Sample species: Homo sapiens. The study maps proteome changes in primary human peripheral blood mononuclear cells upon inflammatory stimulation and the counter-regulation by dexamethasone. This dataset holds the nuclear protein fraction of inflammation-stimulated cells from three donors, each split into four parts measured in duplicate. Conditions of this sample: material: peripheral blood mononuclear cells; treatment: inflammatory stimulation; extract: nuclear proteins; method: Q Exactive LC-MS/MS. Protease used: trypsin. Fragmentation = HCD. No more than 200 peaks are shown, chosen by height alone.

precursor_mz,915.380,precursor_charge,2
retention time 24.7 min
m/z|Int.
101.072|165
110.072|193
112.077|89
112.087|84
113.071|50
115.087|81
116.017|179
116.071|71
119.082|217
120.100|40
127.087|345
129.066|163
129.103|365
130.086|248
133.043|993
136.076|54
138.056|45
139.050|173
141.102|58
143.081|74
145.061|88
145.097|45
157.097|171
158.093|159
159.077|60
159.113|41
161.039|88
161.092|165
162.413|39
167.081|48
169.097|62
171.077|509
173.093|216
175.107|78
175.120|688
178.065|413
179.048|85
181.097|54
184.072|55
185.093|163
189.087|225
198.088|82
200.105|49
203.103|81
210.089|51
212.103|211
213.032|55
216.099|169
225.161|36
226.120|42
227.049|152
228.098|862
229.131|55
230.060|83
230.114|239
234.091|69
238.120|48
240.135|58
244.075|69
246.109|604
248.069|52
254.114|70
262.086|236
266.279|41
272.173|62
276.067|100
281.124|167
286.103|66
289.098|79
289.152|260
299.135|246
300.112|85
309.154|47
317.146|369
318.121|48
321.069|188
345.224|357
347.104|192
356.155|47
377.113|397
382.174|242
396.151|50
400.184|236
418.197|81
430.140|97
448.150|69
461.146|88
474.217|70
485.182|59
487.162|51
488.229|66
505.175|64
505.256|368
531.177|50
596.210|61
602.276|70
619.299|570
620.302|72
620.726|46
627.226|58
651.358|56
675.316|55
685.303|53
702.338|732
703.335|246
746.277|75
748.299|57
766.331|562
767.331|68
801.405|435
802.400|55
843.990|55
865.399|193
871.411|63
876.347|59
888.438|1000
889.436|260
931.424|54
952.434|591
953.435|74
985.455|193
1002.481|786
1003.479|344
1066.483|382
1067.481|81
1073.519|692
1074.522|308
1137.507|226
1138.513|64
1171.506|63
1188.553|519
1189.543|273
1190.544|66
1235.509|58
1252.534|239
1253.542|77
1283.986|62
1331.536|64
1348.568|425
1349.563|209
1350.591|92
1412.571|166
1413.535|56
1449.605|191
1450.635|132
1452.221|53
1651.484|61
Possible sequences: {"TSGATC[Carbamidomethyl]DANSVM[Oxidation]NC[Carbamidomethyl]GIR": "99%"}
Calculated monoisotopic mass: 1828.7502 Da
Matched intensity: 64%
Bonds covered: 14 of 16
Taxon: Homo sapiens
Neutral mass: 1828.745 Da
Order taken from the database: T1-S2, G15-I16
Annotation:
m/z 112.087: imm(R-NH3)
m/z 133.043: imm(C(cam))
m/z 158.093: y1-NH3
m/z 161.092: a2
m/z 171.077: b2-H2O
m/z 175.120: y1
m/z 189.087: b2
m/z 198.088: internal SGA-H2O
m/z 212.103: internal GAT-H2O
m/z 216.099: internal SGA
m/z 228.098: b3-H2O
m/z 230.114: internal GAT
m/z 246.109: b3
m/z 289.152: a4
m/z 299.135: b4-H2O
m/z 317.146: b4
m/z 345.224: y3
m/z 347.104: internal C[Carbamidomethyl]DA
m/z 377.113: internal TC[Carbamidomethyl]D
m/z 400.184: b5-H2O
m/z 418.197: b5
m/z 448.150: internal ATC[Carbamidomethyl]D
m/z 461.146: internal C[Carbamidomethyl]DAN
m/z 488.229: y4-NH3
m/z 505.256: y4
m/z 602.276: y5-NH3
m/z 619.299: y5
m/z 620.302: y5 M+1
m/z 702.338: y6-CH4SO
m/z 703.335: y6-CH4SO M+1
m/z 746.277: b8-H2O
m/z 748.299: y13-H2O 2+
m/z 766.331: y6
m/z 767.331: y6 M+1
m/z 801.405: y7-CH4SO
m/z 865.399: y7
m/z 888.438: y8-CH4SO
m/z 889.436: y8-CH4SO M+1
m/z 952.434: y8
m/z 953.435: y8 M+1
m/z 1002.481: y9-CH4SO
m/z 1003.479: y9-CH4SO M+1
m/z 1066.483: y9
m/z 1067.481: y9 M+1
m/z 1073.519: y10-CH4SO
m/z 1074.522: y10-CH4SO M+1
m/z 1137.507: y10
m/z 1138.513: y10 M+1
m/z 1235.509: y11-NH3
m/z 1252.534: y11
m/z 1253.542: y11 M+1
m/z 1348.568: y12-CH4SO
m/z 1349.563: y12-CH4SO M+1
m/z 1412.571: y12